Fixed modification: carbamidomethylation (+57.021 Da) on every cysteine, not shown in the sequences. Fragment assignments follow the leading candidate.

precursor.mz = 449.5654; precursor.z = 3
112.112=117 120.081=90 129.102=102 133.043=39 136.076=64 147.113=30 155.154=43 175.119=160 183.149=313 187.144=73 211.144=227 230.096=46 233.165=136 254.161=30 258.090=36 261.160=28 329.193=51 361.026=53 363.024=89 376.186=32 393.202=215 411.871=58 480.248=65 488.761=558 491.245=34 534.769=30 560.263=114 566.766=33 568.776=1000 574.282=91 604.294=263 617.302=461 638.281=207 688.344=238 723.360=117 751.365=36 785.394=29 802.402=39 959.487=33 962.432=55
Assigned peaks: 175.119 [y1] | 488.761 [y9^2] | 959.487 [y9-NH3] | 480.248 [y9-NH3^2] | 120.081 [imm F]
Best candidate: QQNVNGAFAELR 40%; alternatively IPCLSAAAAEGTGK at M+1 5%

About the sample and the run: This one is from Homo sapiens. The study asks how the lysosomal protein TMEM55B coordinates cellular responses to oxidative stress. GFP-tagged TMEM55B (wild type or the PPXY-motif mutant P66A) was immunoprecipitated from U2OS cells treated with or without sodium arsenite, and the interactors and ubiquitination sites of TMEM55B were identified by mass spectrometry. The proteins had been digested by trypsin. Tandem mass spectra were obtained on Orbitrap Fusion Lumos by means of HCD fragmentation.